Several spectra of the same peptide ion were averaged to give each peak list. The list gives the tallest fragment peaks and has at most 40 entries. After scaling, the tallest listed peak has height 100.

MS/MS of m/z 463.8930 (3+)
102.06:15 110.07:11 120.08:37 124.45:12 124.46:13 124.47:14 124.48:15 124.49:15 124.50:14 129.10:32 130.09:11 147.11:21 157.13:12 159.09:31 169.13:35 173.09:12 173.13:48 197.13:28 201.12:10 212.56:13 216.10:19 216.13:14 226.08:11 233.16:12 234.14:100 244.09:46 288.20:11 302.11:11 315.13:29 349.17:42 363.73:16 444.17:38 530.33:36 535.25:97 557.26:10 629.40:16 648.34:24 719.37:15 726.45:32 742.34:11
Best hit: NEAELNALWDSK
Match probability: 99%
Modified residues: none; Chemical formula: C60H92N16O22; Matched intensity: 58%; Cleavages seen: 10 of 11; Source protein: Tail-specific protease (prc, P23865); Species: Escherichia coli; Residues whose order the peaks leave open: N1-E2
Fragment ions:
102.06 immonium E
129.10 y1-H2O
130.09 y1-NH3
147.11 y1
159.09 immonium W
216.10 a2
216.13 y2-H2O
226.08 b2-H2O
234.14 y2
244.09 b2
302.11 internal WD
315.13 b3
349.17 y3
444.17 b4
535.25 y4
557.26 b5
648.34 y5
719.37 y6
742.34 b7

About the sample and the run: The biological material was derived from Escherichia coli. Precursor fragmentation: HCD.